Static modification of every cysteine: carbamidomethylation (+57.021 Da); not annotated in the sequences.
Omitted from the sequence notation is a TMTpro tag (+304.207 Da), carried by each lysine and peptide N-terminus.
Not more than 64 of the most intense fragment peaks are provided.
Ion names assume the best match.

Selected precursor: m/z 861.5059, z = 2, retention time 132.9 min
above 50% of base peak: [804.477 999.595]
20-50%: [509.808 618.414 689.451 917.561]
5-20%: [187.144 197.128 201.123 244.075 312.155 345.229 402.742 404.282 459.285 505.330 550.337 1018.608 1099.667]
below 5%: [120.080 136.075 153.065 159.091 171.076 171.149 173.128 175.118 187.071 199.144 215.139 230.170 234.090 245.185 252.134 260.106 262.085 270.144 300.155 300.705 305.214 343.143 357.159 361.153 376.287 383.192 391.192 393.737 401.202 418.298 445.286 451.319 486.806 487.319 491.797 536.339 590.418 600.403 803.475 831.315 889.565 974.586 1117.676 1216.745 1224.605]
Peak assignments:
y2: 245.185
b1: 404.282
b2: 505.330
b3: 618.414
b4: 689.451
b5: 804.477
b6: 917.561
b7: 1018.608
b8: 1117.676
b9: 1216.745
b2-H2O: 487.319
b3-H2O: 600.403
b8-H2O: 1099.667
a1: 376.287
a3: 590.418
a6: 889.565
internal-VV-CO: 171.149
internal-TV-CO: 173.128
internal-AD: 187.071
internal-TL-CO: 187.144
internal-TL-H2O: 197.128
internal-VV: 199.144
internal-TV: 201.123
internal-TL: 215.139
internal-CT-CO: 234.090
internal-CT-H2O: 244.075
internal-VC: 260.106
internal-CT: 262.085
internal-LAD: 300.155
internal-VCT-H2O: 343.143
internal-VCT: 361.153
internal-TLAD: 401.202
tag ion: 305.214
Proposed peptide: VTLADITVVCTLL
Estimated confidence: secure, 99%
Share of listed intensity explained: 57%
Backbone bonds with an ion: 10 of 12
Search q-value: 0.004
Protein: Elongation factor 1-gamma (Eef1g, Q9D8N0)
Protein positions: 157-169
Taxon: Mus musculus
Specificity: one end was not made by the enzyme

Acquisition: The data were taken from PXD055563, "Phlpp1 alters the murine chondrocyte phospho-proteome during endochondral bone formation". Organism(s): Mus musculus. Digestion protease: trypsin. MS instrument: Orbitrap Fusion Lumos.